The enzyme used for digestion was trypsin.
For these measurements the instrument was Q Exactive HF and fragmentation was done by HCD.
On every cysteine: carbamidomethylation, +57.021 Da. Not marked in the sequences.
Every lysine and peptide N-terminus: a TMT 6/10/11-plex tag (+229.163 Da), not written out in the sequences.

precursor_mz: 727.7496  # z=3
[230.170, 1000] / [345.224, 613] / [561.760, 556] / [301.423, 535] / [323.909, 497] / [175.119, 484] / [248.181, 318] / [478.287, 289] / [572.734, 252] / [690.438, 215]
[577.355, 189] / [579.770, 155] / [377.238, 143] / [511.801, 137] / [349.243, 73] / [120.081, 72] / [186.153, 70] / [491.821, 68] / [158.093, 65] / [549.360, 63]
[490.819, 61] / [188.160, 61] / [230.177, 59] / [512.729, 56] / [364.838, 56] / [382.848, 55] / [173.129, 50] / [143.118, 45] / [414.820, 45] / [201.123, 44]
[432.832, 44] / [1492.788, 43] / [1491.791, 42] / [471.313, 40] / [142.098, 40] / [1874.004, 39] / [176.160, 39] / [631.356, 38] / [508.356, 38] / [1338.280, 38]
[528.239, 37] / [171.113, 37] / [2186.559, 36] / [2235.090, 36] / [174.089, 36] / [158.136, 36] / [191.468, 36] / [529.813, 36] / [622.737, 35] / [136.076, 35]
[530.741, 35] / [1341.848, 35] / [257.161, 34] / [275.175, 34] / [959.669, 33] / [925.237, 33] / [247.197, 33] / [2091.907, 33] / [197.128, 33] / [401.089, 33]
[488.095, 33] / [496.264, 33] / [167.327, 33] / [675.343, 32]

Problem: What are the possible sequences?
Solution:
* FTVLTESAAKNTDAVR - confident

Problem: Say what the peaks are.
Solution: imm(F) (120.081) | y1-NH3 (158.093) | y1 (175.119) | tag ion (230.170) | y2-NH3 (257.161) | y3 (345.224) | a1 (349.243) | b1 (377.238) | b2 (478.287) | a3 (549.360) | b3 (577.355) | y10++ (631.356) | y6 (675.343) | b4 (690.438) | y12 (1491.791) | y12 13C (1492.788)

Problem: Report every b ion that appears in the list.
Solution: b1, b2, b3 and b4.

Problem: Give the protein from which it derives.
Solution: Neurofilament light polypeptide (Nefl, P08551), residues 285 to 300.

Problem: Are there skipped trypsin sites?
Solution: The count is 1, after K10.

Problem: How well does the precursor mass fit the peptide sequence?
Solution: The calculated m/z equals 727.7475; accordingly, the error equals +2.9 ppm.